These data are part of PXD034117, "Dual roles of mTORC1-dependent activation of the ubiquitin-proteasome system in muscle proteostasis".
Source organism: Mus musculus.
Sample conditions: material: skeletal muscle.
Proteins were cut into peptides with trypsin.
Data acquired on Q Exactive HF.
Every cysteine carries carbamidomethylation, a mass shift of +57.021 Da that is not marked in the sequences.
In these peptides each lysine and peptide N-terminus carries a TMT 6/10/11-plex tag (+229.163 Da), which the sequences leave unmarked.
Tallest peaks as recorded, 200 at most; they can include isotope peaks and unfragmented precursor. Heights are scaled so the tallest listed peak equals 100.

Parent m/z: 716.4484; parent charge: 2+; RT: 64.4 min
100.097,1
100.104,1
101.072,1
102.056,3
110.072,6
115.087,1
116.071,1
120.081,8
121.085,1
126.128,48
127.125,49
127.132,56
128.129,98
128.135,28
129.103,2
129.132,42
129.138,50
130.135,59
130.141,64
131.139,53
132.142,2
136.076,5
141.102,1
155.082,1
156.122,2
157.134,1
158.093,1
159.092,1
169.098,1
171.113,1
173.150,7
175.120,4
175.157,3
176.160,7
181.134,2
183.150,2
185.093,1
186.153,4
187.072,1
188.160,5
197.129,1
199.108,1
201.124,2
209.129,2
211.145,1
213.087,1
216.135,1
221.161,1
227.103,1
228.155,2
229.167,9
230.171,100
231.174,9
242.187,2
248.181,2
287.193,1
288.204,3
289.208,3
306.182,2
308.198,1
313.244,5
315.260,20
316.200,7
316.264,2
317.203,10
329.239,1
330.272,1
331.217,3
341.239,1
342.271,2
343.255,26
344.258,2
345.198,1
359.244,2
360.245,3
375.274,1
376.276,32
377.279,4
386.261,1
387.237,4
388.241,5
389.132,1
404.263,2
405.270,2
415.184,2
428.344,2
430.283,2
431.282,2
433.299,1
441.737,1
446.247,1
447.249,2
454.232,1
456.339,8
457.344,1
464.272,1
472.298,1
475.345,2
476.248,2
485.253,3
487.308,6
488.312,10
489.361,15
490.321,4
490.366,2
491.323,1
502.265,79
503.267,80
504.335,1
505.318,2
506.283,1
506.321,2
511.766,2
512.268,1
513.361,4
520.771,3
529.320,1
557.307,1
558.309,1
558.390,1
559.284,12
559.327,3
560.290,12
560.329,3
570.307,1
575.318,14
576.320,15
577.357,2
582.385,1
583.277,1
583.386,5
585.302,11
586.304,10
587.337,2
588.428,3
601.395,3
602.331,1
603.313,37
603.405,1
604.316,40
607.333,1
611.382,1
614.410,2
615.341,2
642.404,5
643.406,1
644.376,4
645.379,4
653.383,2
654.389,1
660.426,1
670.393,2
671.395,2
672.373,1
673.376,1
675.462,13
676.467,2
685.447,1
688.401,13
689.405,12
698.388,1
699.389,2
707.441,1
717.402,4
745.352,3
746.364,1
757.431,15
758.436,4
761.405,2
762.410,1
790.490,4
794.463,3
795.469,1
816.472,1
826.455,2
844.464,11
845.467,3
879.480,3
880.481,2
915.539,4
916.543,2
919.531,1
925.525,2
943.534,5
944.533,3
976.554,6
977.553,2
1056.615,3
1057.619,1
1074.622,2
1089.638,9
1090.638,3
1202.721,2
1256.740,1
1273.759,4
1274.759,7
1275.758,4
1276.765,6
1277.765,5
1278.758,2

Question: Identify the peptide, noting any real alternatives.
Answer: {"ILGEDSVLK": "very strong"}

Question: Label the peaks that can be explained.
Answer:
ion	m/z
y(1)	376.276
y(2)	489.361
y(3)	588.428
y(4)	675.462
y(5)	790.490
y(6)	919.531
y(7)	976.554
y(8)	1089.638
b(1)	343.255
b(2)	456.339
b(3)	513.361
b(4)	642.404
b(5)	757.431
b(6)	844.464
b(7)	943.534
b(8)	1056.615
y(5)-NH3^2	387.237
b(6)-H2O	826.455
b(7)-H2O	925.525
a(1)	315.260
a(2)	428.344
a(4)	614.410
a(6)	816.472
a(7)	915.539
p-H2O^2	707.441
GEDS internal	389.132
LGED internal	415.184
imm(E)	102.056
intact tag	230.171
reporter ion	126.128
reporter ion	127.125
reporter ion	127.132
reporter ion	128.129
reporter ion	128.135
reporter ion	129.132
reporter ion	129.138
reporter ion	130.135
reporter ion	130.141
reporter ion	131.139
reporter ion+i	132.142
intact tag+i	231.174
a(1)+i	316.264
b(1)+i	344.258
y(1)+i	377.279
b(2)+i	457.344
y(2)+i	490.366
b(4)+i	643.406
y(4)+i	676.467
b(5)+i	758.436
b(6)+i	845.467
a(7)+i	916.543
b(7)+i	944.533
y(7)+i	977.553
b(8)+i	1057.619
y(8)+i	1090.638

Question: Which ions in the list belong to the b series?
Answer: b1, b2, b3, b4, b5, b6, b7 and b8.

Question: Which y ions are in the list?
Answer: y1, y2, y3, y4, y5, y6, y7 and y8.

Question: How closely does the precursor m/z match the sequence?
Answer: Theoretical m/z = 716.4448, thus error = +5.0 ppm.